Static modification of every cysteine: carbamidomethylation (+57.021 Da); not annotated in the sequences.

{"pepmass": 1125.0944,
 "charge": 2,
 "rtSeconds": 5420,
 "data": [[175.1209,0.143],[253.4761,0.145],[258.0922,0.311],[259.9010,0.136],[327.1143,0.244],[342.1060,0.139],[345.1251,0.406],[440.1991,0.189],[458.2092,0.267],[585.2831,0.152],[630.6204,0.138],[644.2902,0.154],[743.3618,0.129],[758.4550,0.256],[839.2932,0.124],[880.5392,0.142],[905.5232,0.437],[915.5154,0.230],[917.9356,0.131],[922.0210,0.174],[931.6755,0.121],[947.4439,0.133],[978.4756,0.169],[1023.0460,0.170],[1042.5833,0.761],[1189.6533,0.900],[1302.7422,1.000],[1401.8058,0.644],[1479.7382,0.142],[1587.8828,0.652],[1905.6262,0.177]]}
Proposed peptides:
#1 GFPCSLWVLFHFLTVQAAR	high
Formula: C108H157N27O24S
Precursor mass error: +5.6 ppm
Backbone bonds with an ion: 9 of 18
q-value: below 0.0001
From protein: Sulfhydryl oxidase 1 (QSOX1, O00391)
Precursor neutral mass: 2248.174 Da
Marked peaks:
mz,ion
175.1209,y(1)
258.0922,internal PC
327.1143,internal PCS-H2O
345.1251,internal PCS
458.2092,internal PCSL
644.2902,b(6)-H2O
743.3618,internal PCSLWV
758.4550,y(7)
905.5232,y(8)
947.4439,b(8)
1023.0460,y(17)^2
1042.5833,y(9)
1189.6533,y(10)
1302.7422,y(11)
1401.8058,y(12)
1587.8828,y(13)

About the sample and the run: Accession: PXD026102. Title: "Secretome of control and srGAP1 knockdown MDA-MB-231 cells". The material is from Homo sapiens. Sample details: strain: MDA-MB-231; material: conditioned medium (secretome); health: breast cancer; time: 48 h conditioning. Protease: trypsin. Recorded on Q Exactive HF.